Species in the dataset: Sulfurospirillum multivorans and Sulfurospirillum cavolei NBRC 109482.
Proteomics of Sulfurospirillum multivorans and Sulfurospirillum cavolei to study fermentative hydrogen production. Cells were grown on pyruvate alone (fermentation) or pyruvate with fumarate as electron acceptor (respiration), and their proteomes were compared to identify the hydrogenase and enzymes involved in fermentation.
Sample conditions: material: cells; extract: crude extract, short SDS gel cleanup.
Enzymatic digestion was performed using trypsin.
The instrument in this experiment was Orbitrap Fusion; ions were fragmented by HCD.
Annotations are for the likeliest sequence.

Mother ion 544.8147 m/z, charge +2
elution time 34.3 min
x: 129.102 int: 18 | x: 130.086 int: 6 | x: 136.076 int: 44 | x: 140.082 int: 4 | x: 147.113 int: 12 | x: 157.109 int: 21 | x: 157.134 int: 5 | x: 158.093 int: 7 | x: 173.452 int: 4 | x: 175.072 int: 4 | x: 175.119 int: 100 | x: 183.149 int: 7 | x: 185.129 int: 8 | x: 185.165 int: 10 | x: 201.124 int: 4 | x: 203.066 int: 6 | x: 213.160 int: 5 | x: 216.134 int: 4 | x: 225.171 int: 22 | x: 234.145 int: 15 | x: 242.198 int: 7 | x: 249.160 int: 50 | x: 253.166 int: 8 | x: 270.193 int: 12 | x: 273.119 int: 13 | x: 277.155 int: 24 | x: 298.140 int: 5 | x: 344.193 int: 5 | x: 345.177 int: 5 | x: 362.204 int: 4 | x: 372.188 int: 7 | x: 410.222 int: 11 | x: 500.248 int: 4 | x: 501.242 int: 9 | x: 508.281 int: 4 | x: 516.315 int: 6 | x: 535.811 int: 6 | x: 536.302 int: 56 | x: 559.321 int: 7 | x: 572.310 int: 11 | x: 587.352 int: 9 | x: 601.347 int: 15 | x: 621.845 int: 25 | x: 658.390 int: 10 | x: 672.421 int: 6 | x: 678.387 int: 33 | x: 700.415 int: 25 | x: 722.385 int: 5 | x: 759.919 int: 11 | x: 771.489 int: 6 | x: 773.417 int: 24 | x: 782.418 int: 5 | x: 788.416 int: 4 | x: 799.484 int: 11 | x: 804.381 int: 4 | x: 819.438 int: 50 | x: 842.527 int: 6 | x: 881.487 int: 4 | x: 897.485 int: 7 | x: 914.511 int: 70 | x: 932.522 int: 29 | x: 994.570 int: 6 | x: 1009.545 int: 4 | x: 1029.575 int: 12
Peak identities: y1 = 175.12; y5 = 559.32; y6 = 722.39; y7 = 819.44; y7(2+) = 410.22; y8 = 932.52; b2 = 270.19; b5 = 601.35; b6 = 700.42; b7 = 799.48; b8 = 914.51; y1-H2O = 157.11; y1-NH3 = 158.09; y2-NH3 = 273.12; y3-NH3 = 372.19; b2-NH3 = 253.17; b8-NH3 = 897.49; a2 = 242.20; a6 = 672.42; a7 = 771.49; p-H2O(2+) = 535.81; p-NH3(2+) = 536.30; Y immonium = 136.08
Assignment: RLPYAVVDR
Confidence: 0.99
Mods: none
Formula: C49H81N15O13
Calculated monoisotopic mass: 1087.6138 Da
Explained intensity: 56%
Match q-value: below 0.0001
From protein: Chaperone protein DnaK (dnaK, A0AA86AMD5)
Neutral mass: 1087.615 Da
Probable co-eluting peptide: DSIDAAAAAGVK (2+), giving y1 = 147.11; b2 = 203.07; y6 = 516.32; y7 = 587.35; y8 = 658.39; y9 = 773.42